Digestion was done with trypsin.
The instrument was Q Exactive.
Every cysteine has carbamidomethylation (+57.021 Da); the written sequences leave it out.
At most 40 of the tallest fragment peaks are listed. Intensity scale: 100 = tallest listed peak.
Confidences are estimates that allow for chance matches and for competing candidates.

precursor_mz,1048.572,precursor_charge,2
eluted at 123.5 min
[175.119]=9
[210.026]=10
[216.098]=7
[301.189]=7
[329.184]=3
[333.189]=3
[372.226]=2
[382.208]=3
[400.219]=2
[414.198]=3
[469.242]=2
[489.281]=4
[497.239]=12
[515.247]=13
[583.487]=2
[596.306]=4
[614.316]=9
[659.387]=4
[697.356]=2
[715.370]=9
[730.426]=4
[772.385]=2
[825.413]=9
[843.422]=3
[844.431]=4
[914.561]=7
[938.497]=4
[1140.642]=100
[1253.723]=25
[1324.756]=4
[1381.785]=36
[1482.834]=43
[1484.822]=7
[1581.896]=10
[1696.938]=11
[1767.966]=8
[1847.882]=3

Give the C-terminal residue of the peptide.
It is arginine (R).

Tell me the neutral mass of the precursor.
From (m/z − 1.00728) × 2 we get 2095.129 Da.

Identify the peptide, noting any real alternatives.
TGGLADVTGALPEALAGLGVGTR, probability 99%

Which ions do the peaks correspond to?
175.12 [y1], 333.19 [y3], 489.28 [y5], 659.39 [y7], 730.43 [y8], 1140.64 [y12], 1253.72 [y13], 1324.76 [y14], 1381.79 [y15], 1482.83 [y16], 1581.90 [y17], 1696.94 [y18], 1767.97 [y19], 216.10 [b3], 329.18 [b4], 400.22 [b5], 515.25 [b6], 614.32 [b7], 715.37 [b8], 772.39 [b9], 843.42 [b10], 382.21 [b5-H2O], 497.24 [b6-H2O], 596.31 [b7-H2O], 697.36 [b8-H2O], 825.41 [b10-H2O], 938.50 [b11-H2O], 301.19 [a4], 372.23 [a5], 844.43 [b10 isotope]